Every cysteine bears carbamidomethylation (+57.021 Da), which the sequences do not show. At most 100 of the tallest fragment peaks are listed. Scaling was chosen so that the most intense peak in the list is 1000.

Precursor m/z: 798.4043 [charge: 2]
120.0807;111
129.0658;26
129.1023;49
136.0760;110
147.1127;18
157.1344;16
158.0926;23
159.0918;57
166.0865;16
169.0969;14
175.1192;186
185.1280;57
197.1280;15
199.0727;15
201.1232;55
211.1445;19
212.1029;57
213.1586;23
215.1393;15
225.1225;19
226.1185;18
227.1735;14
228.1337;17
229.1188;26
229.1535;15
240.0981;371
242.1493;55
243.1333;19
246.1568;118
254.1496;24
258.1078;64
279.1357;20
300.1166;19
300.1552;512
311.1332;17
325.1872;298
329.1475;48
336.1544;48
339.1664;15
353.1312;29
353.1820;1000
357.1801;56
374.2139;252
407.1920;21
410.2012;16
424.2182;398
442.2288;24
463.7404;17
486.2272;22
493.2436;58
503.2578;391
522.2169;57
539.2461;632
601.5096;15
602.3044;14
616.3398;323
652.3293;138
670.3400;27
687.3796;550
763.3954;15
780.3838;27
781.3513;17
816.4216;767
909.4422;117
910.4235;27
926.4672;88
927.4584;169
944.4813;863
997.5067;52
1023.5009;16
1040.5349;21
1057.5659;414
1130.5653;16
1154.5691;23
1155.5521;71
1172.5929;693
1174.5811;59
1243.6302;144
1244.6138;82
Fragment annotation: 175.1192 y1 +R, 246.1568 y2 +A, 374.2139 y3 +Q, 503.2578 y4 +E, 616.3398 y5 +L, 687.3796 y6 +A, 816.4216 y7 +E, 944.4813 y8 +Q, 1057.5659 y9 +L, 1172.5929 y10 +D, 1243.6302 y11 +A, 240.0981 b2 +[Gln->pyro-Glu]-QQ, 353.1820 b3 +L, 424.2182 b4 +A, 539.2461 b5 +D, 652.3293 b6 +L, 780.3838 b7 +Q, 158.0926 y1-17, 486.2272 y4-17, 926.4672 y8-18, 927.4584 y8-17, 463.7404 y8-18(2+), 1040.5349 y9-17, 336.1544 b3-17, 407.1920 b4-17, 522.2169 b5-17, 212.1029 a2, 325.1872 a3, 157.1344 internal LA-28, 185.1280 internal LA, 201.1232 internal DL-28, 215.1393 internal LE-28, 225.1225 internal LE-18, 229.1188 internal DL, 242.1493 internal QL, 243.1333 internal LE, 258.1078 internal QE, 300.1552 internal LAD, 311.1332 internal QEA-18, 329.1475 internal QEA, 357.1801 internal DLQ, 442.2288 internal LQEA
Rank 1: [Gln->pyro-Glu]-QQLADLQEALEQAR
Estimated probability: 0.99
Mods: cyclisation to pyroglutamate on the N-terminus
Theoretical neutral mass: 1594.7951 Da
Intensity explained: 88%
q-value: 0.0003
Organism: Sordaria macrospora
Precursor neutral mass: 1594.794 Da
Residues whose order the peaks leave open: Q1-Q2

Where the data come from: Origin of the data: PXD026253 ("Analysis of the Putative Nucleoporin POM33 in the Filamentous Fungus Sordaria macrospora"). The sample material stems from Sordaria macrospora. The sample: material: mycelium; medium: biomalt maize medium (BMM), liquid; time: 3 days growth; extract: anti-TagRFP-T pulldown, in-gel tryptic digest. Proteins were subjected to digestion with trypsin. The measurements were made on Q Exactive HF. Multiply charged fragments may be listed at their singly charged m/z, since the data were charge-deconvoluted.